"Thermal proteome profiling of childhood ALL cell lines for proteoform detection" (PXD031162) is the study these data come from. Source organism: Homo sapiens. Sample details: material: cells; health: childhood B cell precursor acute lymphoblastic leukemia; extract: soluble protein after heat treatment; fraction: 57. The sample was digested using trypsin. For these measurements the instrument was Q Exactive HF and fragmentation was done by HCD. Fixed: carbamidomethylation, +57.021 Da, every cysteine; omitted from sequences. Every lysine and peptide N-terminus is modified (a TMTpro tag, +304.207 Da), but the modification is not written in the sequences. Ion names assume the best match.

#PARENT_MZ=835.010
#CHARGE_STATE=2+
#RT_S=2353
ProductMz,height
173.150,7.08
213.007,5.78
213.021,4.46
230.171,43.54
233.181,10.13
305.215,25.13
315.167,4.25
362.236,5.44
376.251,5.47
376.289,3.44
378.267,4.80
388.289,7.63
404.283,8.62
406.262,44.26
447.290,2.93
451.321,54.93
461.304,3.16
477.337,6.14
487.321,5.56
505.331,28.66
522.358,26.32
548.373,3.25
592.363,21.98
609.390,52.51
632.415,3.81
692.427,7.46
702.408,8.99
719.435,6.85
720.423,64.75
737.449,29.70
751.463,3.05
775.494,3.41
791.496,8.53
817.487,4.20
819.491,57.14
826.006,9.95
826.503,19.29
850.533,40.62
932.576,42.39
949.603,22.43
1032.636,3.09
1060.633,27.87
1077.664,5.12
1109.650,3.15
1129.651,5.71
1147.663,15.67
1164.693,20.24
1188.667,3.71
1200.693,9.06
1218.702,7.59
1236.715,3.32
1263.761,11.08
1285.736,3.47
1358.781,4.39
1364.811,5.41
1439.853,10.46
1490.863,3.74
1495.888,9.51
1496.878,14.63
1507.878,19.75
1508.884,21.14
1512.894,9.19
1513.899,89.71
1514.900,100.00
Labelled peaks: intact tag at 305.215, int. VSQ at 315.167, a1 at 378.267, b1 at 406.262, y1 at 451.321, a2 at 477.337, b2-H2O at 487.321, b2 at 505.331, y2 at 522.358, b3 at 592.363, y3 at 609.390, a4 at 692.427, b4-H2O at 702.408, y4-H2O at 719.435, b4 at 720.423, y4 at 737.449, a5 at 791.496, b5 at 819.491, prec-H2O++ at 826.006, prec-NH3++ at 826.503, y5 at 850.533, b6 at 932.576, y6 at 949.603, a7 at 1032.636, b7 at 1060.633, y7 at 1077.664, b8-H2O at 1129.651, b8 at 1147.663, y8 at 1164.693, b9-H2O at 1200.693, b9 at 1218.702, y9 at 1263.761
Best hit: TVSQVLQSAK
Reliability: very strong, 99%
Elemental formula: C61[13C]14H131N15[15N]4O22 | Calculated mass: 1668.0067 Da | Matched intensity: 62% | Bond coverage: 9 of 9 | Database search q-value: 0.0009 | Source protein: Coatomer subunit zeta-1 (COPZ1, P61923) | Protein's organism: Homo sapiens | Measured neutral mass: 1668.005 Da | Order not fixed by the main ion series: none